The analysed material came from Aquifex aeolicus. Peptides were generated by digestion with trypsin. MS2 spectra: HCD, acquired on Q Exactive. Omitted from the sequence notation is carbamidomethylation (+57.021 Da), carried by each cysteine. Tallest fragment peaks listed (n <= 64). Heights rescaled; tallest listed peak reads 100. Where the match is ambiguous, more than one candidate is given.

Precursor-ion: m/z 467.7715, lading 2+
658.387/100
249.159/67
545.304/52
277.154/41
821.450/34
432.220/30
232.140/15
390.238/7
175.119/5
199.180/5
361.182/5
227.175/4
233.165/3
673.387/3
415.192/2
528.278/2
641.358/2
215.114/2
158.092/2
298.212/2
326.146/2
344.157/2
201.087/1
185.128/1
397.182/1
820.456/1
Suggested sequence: IYLLAEGR
ID confidence: confident, 99%
Formula: C43H71N11O12; Precursor error: +0.1 ppm; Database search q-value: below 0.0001; Taxon: Aquifex aeolicus; Residues whose order the peaks leave open: none
Annotation:
- 658.387: y6
- 249.159: a2
- 545.304: y5
- 277.154: b2
- 821.450: y7
- 432.220: y4
- 232.140: y2
- 390.238: b3
- 175.119: y1
- 199.180: int. LL-CO
- 361.182: y3
- 227.175: int. LL
- 415.192: y4-NH3
- 528.278: y5-NH3
- 641.358: y6-NH3
- 215.114: y2-NH3
- 158.092: y1-NH3
- 298.212: int. LLA
- 344.157: y3-NH3
- 201.087: int. AE
- 185.128: int. LA